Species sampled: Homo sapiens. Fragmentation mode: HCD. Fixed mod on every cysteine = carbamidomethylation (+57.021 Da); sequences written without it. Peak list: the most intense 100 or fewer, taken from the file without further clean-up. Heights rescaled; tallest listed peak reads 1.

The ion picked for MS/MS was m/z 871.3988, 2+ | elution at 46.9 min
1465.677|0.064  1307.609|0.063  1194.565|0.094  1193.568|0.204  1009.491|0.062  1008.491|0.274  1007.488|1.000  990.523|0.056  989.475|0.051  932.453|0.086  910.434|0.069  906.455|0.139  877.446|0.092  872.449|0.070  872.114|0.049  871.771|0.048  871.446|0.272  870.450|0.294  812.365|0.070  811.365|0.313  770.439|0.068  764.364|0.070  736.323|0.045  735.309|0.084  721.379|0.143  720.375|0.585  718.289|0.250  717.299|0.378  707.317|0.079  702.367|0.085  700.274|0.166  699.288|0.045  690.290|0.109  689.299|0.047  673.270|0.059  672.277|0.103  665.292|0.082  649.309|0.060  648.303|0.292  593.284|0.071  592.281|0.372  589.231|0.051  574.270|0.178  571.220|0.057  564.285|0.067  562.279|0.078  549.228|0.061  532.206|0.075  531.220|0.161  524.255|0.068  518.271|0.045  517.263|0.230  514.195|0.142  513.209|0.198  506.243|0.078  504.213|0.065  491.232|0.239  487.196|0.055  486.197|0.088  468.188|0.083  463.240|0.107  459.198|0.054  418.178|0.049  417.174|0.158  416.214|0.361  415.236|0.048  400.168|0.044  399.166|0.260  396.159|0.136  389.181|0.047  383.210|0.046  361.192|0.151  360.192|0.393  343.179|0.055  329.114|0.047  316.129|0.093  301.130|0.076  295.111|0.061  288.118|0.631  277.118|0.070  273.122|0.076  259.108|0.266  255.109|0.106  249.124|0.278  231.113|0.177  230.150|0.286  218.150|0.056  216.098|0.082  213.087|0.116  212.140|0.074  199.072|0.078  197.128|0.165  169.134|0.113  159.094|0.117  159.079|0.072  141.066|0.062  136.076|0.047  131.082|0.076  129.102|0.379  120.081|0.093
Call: EFGTNWPVYMTKPDG (confidence 99%)
Formula: C80H112N18O24S; Theoretical neutral mass: 1740.7818 Da; Matched intensity: 68%; Bonds covered: 10 of 14; Organism: Homo sapiens; Measured neutral mass: 1740.783 Da; Stretches of unproven order: E1-F2, G3-T4, P13-G15
Labelled peaks:
ion	m/z
y9+	1007.488
y3+	288.118
PVYMTK internal	720.375
PVY internal	360.192
b6-H2O+	717.299
PVYMT internal	592.281
y4+	416.214
y7+	811.365
y6+	648.303
TK internal	230.150
a2+	249.124
y9+ isotope	1008.491
b2-H2O+	259.108
b6-NH3+	718.289
PVYM internal	491.232
y5+	517.263
y10+	1193.568
PV internal	197.128
b5-H2O+	531.220
b4-H2O+	417.174
MTK internal	361.192
PVYMTK internal isotope	721.379
YMT internal	396.159
immonium W	159.094
PD internal	213.087
PV-CO internal	169.134
GTN-H2O internal	255.109
y10+ isotope	1194.565
immonium F	120.081
b3-H2O+	316.129
b6+	735.309
TN internal	216.098
a6+	707.317
GTN internal	273.122
NW internal	301.130
b5-NH3+	532.206
TK-H2O internal	212.140
PVYMT internal isotope	593.284
y7+ isotope	812.365
b2+	277.118
y8+	910.434
YMTK internal	524.255
y13+	1465.677
y11+	1307.609
y9+ 2nd isotope	1009.491
b5+	549.228
YM internal	295.111
y6+ isotope	649.309
MTK-H2O internal	343.179
GTNW internal	459.198
y9-H2O+	989.475
b4-H2O+ isotope	418.178
immonium Y	136.076
WPV internal	383.210
y5+ isotope	518.271